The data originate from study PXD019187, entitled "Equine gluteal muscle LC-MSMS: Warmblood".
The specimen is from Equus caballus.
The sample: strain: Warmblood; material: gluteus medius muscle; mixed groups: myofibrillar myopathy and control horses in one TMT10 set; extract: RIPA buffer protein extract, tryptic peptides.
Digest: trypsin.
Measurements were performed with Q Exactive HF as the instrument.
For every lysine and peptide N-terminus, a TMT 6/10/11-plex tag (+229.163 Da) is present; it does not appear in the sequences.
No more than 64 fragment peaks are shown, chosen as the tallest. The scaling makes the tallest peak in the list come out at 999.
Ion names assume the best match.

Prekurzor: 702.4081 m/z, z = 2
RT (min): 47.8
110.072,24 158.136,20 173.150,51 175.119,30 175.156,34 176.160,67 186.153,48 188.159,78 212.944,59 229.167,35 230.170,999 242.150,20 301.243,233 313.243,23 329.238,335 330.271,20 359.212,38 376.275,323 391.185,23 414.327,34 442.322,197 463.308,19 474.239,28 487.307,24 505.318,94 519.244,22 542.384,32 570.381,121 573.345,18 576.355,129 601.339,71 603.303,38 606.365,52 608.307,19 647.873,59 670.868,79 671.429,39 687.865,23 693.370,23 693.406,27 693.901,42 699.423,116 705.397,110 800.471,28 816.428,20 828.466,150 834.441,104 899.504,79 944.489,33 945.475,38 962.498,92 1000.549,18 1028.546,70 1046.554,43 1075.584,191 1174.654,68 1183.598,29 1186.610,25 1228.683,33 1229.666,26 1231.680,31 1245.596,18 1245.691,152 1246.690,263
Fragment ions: {"y1 +K": 376.275, "y2 +E": 505.318, "y3 +A": 576.355, "y4 +E": 705.397, "y5 +E": 834.441, "y6 +Q": 962.498, "y7 +L": 1075.584, "b1 +V": 329.238, "b2 +L": 442.322, "b3 +Q": 570.381, "b4 +E": 699.423, "b5 +E": 828.466, "b6 +A": 899.504, "b7 +E": 1028.546, "y2-H2O": 487.307, "y5-H2O": 816.428, "y6-H2O": 944.489, "y6-NH3": 945.475, "a1": 301.243, "a2": 414.327, "a3": 542.384, "a4": 671.429, "a5": 800.471, "a7": 1000.549, "prec-H2O++": 693.406, "prec-NH3++": 693.901, "LQ internal": 242.150, "cleaved tag": 230.170}
First choice: VLQEEAEK
Certainty: very strong
Not ruled out: none found
Molecular formula: C56[13C]8H108N12[15N]2O20; Theoretical neutral mass: 1402.8073 Da; Bonds covered: 7 of 7; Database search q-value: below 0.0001; Taxon: Equus caballus; Order not fixed by the main ion series: none